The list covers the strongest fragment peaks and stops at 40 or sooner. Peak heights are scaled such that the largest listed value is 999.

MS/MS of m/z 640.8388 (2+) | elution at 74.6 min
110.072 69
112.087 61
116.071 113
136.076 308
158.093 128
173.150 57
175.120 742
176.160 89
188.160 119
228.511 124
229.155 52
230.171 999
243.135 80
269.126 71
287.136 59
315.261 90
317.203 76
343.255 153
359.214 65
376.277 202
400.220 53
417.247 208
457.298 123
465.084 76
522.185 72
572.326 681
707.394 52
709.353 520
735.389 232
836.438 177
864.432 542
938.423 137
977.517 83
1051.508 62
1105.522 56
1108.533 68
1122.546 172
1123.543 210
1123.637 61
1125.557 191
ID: [TMT6plex]-LNDYELER
Probability correct: 99%
Chemical formula: C53[13C]4H90N13[15N]O19; Precursor error: +1.5 ppm; Share of listed intensity explained: 74%; Bonds covered: 7 of 7; Protein: DOCK-like protein 1 (DCK1, Q06409); Species: Saccharomyces cerevisiae; Observed mass: 1279.663 Da; Order not shown by the fragments: none
Explained peaks:
110.072 69 unassigned
112.087 61 immonium R-NH3
116.071 113 unassigned
136.076 308 immonium Y
158.093 128 y1-NH3
173.150 57 unassigned
175.120 742 y1
176.160 89 unassigned
188.160 119 unassigned
228.511 124 unassigned
229.155 52 unassigned
230.171 999 intact tag
243.135 80 EL internal
269.126 71 unassigned
287.136 59 y2-NH3
315.261 90 a1
317.203 76 unassigned
343.255 153 b1
359.214 65 unassigned
376.277 202 unassigned
400.220 53 y3-NH3
417.247 208 y3
457.298 123 b2
465.084 76 unassigned
522.185 72 NDYE internal
572.326 681 b3
707.394 52 a4
709.353 520 y5
735.389 232 b4
836.438 177 a5
864.432 542 b5
938.423 137 y7
977.517 83 b6
1051.508 62 unassigned
1105.522 56 unassigned
1108.533 68 unassigned
1122.546 172 unassigned
1123.543 210 unassigned
1123.637 61 unassigned
1125.557 191 unassigned

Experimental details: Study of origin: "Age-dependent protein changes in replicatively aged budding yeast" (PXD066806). Source species: Saccharomyces cerevisiae. Sample details: strain: BY4743 (diploid); material: isolated nuclei. Enzyme: trypsin. The mass spectrometer was Q Exactive.